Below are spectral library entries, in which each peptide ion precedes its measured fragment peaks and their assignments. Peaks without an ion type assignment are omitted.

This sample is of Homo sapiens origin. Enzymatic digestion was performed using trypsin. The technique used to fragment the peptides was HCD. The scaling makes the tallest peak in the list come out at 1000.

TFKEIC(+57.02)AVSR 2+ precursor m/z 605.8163
102.0549, 76 = E immonium;
112.0872, 85 = R-NH3 immonium;
120.0807, 226 = F immonium;
158.0923, 93 = y1-NH3;
175.1188, 425 = y1;
221.1280, 873 = a2;
240.1340, 196 = int(KE-H2O);
249.1223, 135 = b2;
258.1443, 92 = int(KE);
262.1511, 126 = y2;
276.1703, 96 = int(FK);
361.2184, 64 = y3;
432.2586, 144 = y4;
473.2438, 103 = y8-NH3++;
481.7572, 631 = y8++;
488.2489, 60 = b4-H2O;
506.2624, 218 = b4;
555.2924, 118 = y9++;
592.2858, 397 = y5;
596.8090, 70 = precursor-H2O++;
705.3702, 588 = y6;
816.3961, 81 = y7-H2O;
834.4118, 1000 = y7;
962.5051, 471 = y8
Confidence: 0.99

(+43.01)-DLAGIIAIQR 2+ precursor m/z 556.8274
112.0872, 12 = R-NH3 immonium;
129.0676, 11 = int(AG);
131.0461, 16 = a1;
157.1340, 35 = int(LA-CO);
159.0408, 79 = b1;
175.1198, 168 = y1;
185.1292, 54 = int(LA);
214.1557, 15 = int(IQ-CO);
242.1511, 122 = int(IQ);
244.1303, 59 = a2;
272.1255, 654 = b2;
284.1984, 38 = int(GII);
286.1523, 123 = y2-NH3;
298.2153, 20 = int(IIA);
303.1793, 68 = y2;
313.1883, 33 = int(AIQ);
325.1519, 82 = b3-H2O;
343.1629, 344 = b3;
355.2356, 101 = int(LAGI);
382.1729, 19 = b4-H2O;
399.2370, 57 = y3-NH3;
400.1844, 353 = b4;
416.2637, 137 = y3;
426.2746, 25 = int(IAIQ);
470.2779, 19 = y4-NH3;
487.3011, 390 = y4;
513.2704, 59 = b5;
583.3593, 37 = y5-NH3;
600.3856, 753 = y5;
626.3517, 27 = b6;
713.4707, 175 = y6;
770.4929, 1000 = y7;
841.5310, 477 = y8;
954.6145, 25 = y9
Confidence: 0.99